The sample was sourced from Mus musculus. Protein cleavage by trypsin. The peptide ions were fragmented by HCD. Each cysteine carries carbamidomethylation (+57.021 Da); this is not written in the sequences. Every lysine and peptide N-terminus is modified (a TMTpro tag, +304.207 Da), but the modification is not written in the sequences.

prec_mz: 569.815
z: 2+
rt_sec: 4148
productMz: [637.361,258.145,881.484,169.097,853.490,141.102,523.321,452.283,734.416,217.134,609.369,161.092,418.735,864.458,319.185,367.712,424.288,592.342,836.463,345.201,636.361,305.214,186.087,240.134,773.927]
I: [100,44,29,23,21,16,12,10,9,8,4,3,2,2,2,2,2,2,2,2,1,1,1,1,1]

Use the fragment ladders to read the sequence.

The precursor is at m/z 569.815, its charge is 2+, and its neutral mass is 1137.615 Da.

Starting from a proton (1.007), the b series reads from the N-terminus:
b1 452.283: +451.276 = F with the terminal +304.21
b2 523.321: +71.038 = A
b3 637.361: +114.040 = N
b4 734.416: +97.055 = P
b5 881.484: +147.068 = F
The whole peptide (MH+ - H2O) lies 239.13 above the last b ion, matching a gap of unknown composition

Result: FANPF{239.13}, incomplete where a mass is shown.

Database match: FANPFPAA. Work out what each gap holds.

239.13: PAA, 239.127 by calculation
Its calculated mass is 1137.614 Da, and the precursor gives 1137.615.

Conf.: 99%
Explained peaks:
internal PA-CO 141.102
y2 161.092
internal PA 169.097
internal AN 186.087
y3-H2O 240.134
y3 258.145
intact tag 305.214
a1 424.288
b1 452.283
b2 523.321
a3 609.369
b3 637.361
b4 734.416
a5 853.490
b5-NH3 864.458
b5 881.484